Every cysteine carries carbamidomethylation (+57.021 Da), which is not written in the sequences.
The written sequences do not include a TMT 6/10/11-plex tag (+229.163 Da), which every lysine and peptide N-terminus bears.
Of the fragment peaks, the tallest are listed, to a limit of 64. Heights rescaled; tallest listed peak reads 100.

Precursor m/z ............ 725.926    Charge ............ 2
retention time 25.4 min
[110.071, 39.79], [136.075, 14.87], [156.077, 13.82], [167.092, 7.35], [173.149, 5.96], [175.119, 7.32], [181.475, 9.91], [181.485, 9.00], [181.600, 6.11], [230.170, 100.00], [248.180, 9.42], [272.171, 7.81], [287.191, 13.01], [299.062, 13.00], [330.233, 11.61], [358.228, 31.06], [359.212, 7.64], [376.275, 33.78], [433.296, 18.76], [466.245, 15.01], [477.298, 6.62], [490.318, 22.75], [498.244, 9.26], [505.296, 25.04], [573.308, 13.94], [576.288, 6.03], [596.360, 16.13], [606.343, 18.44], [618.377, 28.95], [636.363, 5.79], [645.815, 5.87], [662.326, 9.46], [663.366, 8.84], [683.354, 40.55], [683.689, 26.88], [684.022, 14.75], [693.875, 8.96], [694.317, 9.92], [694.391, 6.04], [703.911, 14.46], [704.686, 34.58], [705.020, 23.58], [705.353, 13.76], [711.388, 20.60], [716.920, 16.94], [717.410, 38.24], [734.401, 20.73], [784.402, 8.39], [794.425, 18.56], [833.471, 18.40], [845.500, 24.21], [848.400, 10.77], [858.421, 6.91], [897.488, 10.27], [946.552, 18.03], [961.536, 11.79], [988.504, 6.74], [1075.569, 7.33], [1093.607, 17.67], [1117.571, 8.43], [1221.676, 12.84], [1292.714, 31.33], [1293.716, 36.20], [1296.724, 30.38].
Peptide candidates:
  GAFTGAVQNK: 99%
Modifications: only the fixed ones
Calculated mass: 1449.8346 Da
Explained intensity: 41%
Bond coverage: 9 of 9
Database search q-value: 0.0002
Neutral mass: 1449.837 Da
Residues the ladder does not order: none
Labelled peaks: 230.170 [intact tag]; 287.191 [b1]; 330.233 [a2]; 358.228 [b2]; 376.275 [y1]; 477.298 [a3]; 490.318 [y2]; 505.296 [b3]; 606.343 [b4]; 618.377 [y3]; 663.366 [b5]; 716.920 [precursor-H2O++]; 717.410 [precursor-NH3++]; 734.401 [b6]; 833.471 [b7]; 845.500 [y6]; 946.552 [y7]; 961.536 [b8]; 1075.569 [b9]

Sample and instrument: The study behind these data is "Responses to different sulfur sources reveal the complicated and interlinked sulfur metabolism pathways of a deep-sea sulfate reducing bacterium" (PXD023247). The specimen is from Oceanidesulfovibrio marinus. Sample details: run type: fraction series; strain: CS1; material: cells. The proteins were cleaved with trypsin. The peptide ions were fragmented by HCD; the mass spectrometer was Q Exactive Plus.